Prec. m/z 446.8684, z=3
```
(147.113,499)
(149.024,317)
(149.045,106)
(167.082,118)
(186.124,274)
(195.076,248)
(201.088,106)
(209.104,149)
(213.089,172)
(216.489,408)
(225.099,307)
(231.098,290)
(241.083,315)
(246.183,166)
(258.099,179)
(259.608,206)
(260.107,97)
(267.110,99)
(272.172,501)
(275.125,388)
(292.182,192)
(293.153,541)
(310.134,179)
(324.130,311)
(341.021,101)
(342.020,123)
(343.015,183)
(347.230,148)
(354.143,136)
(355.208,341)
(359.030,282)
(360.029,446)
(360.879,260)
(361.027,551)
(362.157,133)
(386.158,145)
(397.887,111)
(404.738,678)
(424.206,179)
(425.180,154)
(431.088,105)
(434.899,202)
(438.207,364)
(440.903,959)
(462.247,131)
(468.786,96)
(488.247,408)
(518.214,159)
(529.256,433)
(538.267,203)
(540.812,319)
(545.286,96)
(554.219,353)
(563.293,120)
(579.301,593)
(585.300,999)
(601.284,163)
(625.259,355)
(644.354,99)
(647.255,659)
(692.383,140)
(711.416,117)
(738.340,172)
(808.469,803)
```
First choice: SHEAEAEPSEPR
ID confidence: 99%
Modified residues: none; Chemical formula: C54H83N17O23; Theoretical neutral mass: 1337.5848 Da; Precursor error: -1.0 ppm; Cleavages seen: 8 of 11; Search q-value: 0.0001; Source protein: Mannosidase beta like (MANBAL, Q0P588); Protein's organism: Bos taurus; Neutral mass: 1337.583 Da; Stretches of unproven order: S1-H2, S9-E10, P11-R12
Interpreted peaks:
* 225.099 = b2
* 272.172 = y2
* 293.153 = y5++
* 354.143 = b3
* 425.180 = b4
* 488.247 = y4
* 554.219 = b5
* 585.300 = y5
* 625.259 = b6

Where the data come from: organism=Bos taurus. Testis tissue homogenized, digested with PreOmics iST kit; label-free DDA on Q Exactive HF-X with M-Class UPLC, C18 column, 85 min gradient. Experimental condition: material: testes parenchyma. Protein cleavage by trypsin. Ion dissociation was performed by HCD.